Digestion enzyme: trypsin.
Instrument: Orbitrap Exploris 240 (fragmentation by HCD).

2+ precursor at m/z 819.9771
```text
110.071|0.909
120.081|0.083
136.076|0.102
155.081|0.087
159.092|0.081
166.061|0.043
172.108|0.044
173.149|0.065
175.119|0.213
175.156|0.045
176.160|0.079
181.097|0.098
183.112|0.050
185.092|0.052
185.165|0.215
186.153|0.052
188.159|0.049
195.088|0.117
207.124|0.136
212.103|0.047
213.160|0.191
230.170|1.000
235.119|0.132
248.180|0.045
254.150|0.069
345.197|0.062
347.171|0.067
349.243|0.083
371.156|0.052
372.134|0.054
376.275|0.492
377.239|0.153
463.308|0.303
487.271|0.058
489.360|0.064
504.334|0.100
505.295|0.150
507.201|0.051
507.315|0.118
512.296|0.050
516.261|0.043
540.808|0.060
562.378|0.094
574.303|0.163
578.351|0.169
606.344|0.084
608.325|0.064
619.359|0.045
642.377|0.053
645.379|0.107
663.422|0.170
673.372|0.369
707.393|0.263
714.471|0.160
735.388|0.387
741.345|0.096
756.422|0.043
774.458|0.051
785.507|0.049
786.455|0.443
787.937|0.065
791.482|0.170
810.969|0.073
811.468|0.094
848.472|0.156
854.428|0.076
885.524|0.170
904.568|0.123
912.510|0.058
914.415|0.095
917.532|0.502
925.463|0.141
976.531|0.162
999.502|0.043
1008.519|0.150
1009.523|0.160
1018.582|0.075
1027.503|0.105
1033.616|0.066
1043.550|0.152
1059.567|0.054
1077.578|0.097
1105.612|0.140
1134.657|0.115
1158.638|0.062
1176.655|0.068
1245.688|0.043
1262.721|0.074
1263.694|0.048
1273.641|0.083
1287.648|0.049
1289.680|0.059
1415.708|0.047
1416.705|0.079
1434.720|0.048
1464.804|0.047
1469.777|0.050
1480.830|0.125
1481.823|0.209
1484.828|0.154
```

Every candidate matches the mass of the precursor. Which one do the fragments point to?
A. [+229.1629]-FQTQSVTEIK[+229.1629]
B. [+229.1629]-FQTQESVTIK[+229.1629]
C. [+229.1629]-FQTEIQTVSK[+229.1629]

Option C.

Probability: 0.99
Peak identities: 376.275 [y1], 463.308 [y2], 562.378 [y3], 663.422 [y4], 791.482 [y5], 904.568 [y6], 1033.616 [y7], 1134.657 [y8], 1262.721 [y9], 377.239 [b1], 505.295 [b2], 606.344 [b3], 735.388 [b4], 848.472 [b5], 976.531 [b6], 1077.578 [b7], 1176.655 [b8], 774.458 [y5-NH3], 1059.567 [b7-H2O], 1158.638 [b8-H2O], 349.243 [a1], 578.351 [a3], 707.393 [a4], 810.969 [prec-H2O^2], 811.468 [prec-NH3^2], 120.081 [Imm-F], 230.170 [tag ion]